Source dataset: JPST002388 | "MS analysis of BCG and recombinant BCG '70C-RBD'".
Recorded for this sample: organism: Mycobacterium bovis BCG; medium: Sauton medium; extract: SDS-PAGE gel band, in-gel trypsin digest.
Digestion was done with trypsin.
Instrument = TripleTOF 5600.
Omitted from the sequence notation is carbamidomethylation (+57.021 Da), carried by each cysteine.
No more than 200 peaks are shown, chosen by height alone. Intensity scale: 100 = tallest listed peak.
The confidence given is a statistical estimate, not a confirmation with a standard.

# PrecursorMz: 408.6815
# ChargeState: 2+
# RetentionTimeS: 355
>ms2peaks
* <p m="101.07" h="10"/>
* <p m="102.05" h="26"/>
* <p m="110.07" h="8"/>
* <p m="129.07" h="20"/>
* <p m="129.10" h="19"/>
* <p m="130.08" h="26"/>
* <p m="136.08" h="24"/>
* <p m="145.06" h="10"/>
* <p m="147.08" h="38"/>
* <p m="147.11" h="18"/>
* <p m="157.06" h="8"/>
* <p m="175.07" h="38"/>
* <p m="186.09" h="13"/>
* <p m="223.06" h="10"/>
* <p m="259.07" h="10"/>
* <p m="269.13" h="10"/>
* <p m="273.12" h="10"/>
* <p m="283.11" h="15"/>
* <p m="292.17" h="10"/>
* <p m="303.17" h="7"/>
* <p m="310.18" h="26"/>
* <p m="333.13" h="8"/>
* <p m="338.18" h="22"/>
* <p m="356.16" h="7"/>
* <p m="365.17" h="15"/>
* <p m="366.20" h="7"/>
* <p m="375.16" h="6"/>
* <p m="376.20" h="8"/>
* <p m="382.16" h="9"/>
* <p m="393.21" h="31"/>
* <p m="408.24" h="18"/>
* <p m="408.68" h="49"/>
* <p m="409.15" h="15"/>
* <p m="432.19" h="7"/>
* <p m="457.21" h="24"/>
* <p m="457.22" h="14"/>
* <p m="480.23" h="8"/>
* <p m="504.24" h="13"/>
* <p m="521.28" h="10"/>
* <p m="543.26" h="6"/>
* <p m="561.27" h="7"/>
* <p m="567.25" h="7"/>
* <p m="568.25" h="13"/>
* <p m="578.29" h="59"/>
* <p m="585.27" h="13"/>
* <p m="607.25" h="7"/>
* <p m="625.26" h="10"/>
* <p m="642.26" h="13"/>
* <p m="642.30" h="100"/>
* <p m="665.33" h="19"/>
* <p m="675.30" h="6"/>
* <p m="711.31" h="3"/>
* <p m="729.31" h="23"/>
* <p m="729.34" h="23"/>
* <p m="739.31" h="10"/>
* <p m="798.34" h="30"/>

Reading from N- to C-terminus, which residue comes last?
Lysine (K)

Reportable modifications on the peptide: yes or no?
Yes, this peptide carries oxidation on M5.

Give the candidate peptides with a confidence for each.
  SSGQM(ox)YK | 99%

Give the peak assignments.
- immonium Q, 101.07
- y1-NH3, 130.08
- immonium Y, 136.08
- int(SG), 145.06
- a2, 147.08
- y1, 147.11
- b2-H2O, 157.06
- b2, 175.07
- y2-H2O, 292.17
- y2, 310.18
- y6-H2O^2+, 356.16
- y6^2+, 365.17
- y3-CH4SO, 393.21
- parent^2+, 408.68
- y3, 457.21
- y4-NH3, 568.25
- y5-CH4SO, 578.29
- y4, 585.27
- y5-NH3, 625.26
- y5, 642.30
- y6-CH4SO, 665.33
- y6-H2O, 711.31
- y6, 729.31

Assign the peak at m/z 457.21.
The ion y3 accounts for m/z 457.21: the last 3 residues (MYK), charge 1+.

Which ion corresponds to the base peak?
m/z 642.30, ion y5, the last 5 residues (GQMYK), charge 1+.

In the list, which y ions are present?
y1, y2, y3, y4, y5 and y6.